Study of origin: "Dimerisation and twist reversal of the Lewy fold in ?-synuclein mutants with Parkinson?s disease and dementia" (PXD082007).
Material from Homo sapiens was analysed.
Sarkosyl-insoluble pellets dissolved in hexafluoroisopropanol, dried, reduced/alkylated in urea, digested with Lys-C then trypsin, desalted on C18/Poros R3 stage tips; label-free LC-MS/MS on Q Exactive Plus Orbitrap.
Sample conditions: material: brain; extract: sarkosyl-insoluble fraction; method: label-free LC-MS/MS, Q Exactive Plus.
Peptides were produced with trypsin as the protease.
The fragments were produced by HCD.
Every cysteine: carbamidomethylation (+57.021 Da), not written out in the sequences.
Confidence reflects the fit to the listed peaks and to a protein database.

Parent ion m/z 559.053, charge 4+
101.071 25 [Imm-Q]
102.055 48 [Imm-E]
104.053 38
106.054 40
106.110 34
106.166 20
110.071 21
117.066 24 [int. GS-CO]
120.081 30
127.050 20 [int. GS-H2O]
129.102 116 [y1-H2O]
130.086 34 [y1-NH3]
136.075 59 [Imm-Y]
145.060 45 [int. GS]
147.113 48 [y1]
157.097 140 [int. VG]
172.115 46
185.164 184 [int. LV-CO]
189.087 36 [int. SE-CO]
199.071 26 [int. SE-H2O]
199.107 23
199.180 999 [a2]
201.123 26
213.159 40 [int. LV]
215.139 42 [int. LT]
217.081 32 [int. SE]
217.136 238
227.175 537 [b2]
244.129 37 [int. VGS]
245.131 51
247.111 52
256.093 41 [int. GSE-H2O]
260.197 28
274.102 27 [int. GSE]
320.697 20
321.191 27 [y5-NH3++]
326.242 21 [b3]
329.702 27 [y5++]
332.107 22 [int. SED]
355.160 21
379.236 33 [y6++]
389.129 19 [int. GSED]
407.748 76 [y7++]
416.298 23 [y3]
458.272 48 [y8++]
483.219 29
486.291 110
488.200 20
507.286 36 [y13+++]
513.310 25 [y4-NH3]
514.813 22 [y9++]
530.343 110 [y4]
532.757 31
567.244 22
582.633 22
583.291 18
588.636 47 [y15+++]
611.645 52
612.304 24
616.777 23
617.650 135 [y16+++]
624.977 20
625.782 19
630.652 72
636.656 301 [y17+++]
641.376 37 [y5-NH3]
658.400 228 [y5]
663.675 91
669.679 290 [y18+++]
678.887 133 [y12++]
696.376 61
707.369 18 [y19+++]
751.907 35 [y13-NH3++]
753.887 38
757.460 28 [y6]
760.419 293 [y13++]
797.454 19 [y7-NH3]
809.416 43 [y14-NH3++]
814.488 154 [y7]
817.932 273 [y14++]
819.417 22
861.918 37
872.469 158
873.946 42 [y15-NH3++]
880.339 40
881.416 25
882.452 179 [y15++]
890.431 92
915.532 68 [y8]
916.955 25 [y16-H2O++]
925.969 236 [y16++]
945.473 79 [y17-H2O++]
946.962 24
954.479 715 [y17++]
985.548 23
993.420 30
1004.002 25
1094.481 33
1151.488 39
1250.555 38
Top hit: LLVGSEDYGRDLTGVQNLRK 99%
Mods: none; Chemical formula: C96H161N29O32; Cleavages seen: 16 of 19; Protein: Spectrin alpha chain, non-erythrocytic 1 (SPTAN1, Q13813); Protein positions: 1785-1804; Observed mass: 2232.183 Da